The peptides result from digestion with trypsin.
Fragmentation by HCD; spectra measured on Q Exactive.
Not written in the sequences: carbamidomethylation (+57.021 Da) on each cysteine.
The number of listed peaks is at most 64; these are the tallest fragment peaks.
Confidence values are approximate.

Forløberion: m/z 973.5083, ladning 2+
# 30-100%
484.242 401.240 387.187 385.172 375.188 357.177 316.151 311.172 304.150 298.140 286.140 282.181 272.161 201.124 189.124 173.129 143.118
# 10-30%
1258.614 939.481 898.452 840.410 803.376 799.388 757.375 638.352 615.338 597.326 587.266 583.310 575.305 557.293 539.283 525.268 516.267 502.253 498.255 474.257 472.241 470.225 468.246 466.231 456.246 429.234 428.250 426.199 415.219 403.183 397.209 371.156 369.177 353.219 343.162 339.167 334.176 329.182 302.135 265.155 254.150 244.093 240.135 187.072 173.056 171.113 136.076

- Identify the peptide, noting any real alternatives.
  LSDISVSDVGLDGITVADGL
ID confidence: almost certain
Other contenders: -

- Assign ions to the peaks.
  316.151 b3
201.124 b2
189.124 y2
173.129 a2
286.140 y3-H2O
357.177 y4-H2O
298.140 b3-H2O
401.240 a4
375.188 y4
387.187 internal DGIT
272.161 internal GIT
304.150 y3
171.113 y2-H2O
244.093 internal ADG
456.246 y5-H2O
597.326 b6-H2O
474.257 y5
575.305 y6
429.234 b4
187.072 internal AD
254.150 internal GIT-H2O
557.293 y6-H2O
615.338 b6
343.162 internal GLDG
173.056 internal DG
302.135 internal VSD
498.255 b5-H2O
415.219 internal DISV
403.183 internal SDIS
516.267 b5
1258.614 b13
898.452 b9-H2O
799.388 b8-H2O

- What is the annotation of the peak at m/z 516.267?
  For m/z 516.267, the assignment is b5: the first 5 residues (LSDIS), charge 1+.

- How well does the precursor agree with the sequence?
  Taking 973.5019 as the calculated m/z, the error equals +6.6 ppm.

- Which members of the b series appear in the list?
  b2, b3, b4, b5, b6 and b13.